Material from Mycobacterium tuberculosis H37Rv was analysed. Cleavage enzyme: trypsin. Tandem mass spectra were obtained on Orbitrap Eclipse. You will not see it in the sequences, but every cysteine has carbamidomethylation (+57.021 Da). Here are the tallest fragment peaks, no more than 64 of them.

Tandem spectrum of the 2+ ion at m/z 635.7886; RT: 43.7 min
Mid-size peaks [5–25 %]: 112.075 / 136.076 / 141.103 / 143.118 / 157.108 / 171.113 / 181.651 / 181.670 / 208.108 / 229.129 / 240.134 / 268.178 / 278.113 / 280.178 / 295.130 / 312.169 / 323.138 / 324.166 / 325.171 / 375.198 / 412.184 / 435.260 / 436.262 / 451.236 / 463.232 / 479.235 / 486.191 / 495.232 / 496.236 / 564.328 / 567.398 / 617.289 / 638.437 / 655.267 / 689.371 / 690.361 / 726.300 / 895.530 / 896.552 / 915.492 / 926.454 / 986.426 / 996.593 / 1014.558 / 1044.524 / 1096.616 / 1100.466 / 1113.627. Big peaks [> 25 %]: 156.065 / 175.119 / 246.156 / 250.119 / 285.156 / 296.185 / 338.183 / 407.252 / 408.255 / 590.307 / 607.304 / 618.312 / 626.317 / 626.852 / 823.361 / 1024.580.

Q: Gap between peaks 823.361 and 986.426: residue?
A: The gap comes to 163.065. The residue that fits is tyrosine (Y), residue mass 163.063.

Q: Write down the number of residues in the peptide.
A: It has 11 residues.

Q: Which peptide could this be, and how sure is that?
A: AVNYPASDDYR (99%)

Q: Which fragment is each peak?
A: y1 at 175.119, y2 at 338.183, y5 at 655.267, y6 at 726.300, y7 at 823.361, y7^2 at 412.184, y8 at 986.426, y9 at 1100.466, b2 at 171.113, b3 at 285.156, y1-H2O at 157.108, a2 at 143.118, imm. Y at 136.076

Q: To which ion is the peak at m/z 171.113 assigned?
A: m/z 171.113 = b2; the first 2 residues (AV), charge 1+.

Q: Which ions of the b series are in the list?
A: b2 and b3.

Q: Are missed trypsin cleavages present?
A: Missed sites: 0.

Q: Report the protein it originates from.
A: Carboxylesterase Culp1 (cut7, P9WP43), residues 76 to 86.